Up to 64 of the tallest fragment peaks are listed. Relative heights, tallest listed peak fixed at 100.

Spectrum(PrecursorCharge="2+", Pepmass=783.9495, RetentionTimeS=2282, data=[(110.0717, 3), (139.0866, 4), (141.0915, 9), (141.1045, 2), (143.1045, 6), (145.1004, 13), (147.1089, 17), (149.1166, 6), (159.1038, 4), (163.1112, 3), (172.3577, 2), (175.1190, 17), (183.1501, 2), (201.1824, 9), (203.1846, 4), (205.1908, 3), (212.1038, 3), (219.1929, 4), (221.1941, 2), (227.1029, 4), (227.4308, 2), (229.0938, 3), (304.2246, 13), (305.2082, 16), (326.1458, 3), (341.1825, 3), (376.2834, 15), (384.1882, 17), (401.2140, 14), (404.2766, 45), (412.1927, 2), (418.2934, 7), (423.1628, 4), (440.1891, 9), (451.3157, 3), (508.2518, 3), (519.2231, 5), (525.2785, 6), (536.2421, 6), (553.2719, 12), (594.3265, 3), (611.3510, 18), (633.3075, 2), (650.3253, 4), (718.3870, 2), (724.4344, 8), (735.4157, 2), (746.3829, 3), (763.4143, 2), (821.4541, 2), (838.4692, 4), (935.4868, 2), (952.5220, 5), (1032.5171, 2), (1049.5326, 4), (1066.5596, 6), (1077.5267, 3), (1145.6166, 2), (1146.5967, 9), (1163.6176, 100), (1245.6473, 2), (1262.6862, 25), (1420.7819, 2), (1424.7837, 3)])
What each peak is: 175.1190 y1 | 401.2140 y3 | 611.3510 y5 | 724.4344 y6 | 838.4692 y7 | 952.5220 y8 | 1066.5596 y9 | 1163.6176 y10 | 404.2766 b1 | 384.1882 y3-NH3 | 594.3265 y5-NH3 | 821.4541 y7-NH3 | 935.4868 y8-NH3 | 1049.5326 y9-NH3 | 1145.6166 y10-H2O | 1146.5967 y10-NH3 | 376.2834 a1 | 212.1038 int(PN) | 227.1029 int(PE) | 229.0938 int(NN) | 326.1458 int(PNN) | 440.1891 int(PNNN) | 553.2719 int(PNNNL) | 650.3253 int(PNNNLP)
Assignment: [iTRAQ8plex]-VPNNNLPIPER (0.99)
Formula: C62[13C]7H115N20[15N]O20 | Bond coverage: 8 of 10 | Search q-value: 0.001

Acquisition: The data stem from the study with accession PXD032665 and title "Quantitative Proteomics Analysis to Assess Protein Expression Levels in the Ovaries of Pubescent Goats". Taxon: Capra hircus. Conditions of this sample: strain: Anhui white goat; material: ovary; itraq mix: prepubertal and pubertal ovaries. The enzyme used for digestion was trypsin. Instrument for these spectra: Q Exactive HF.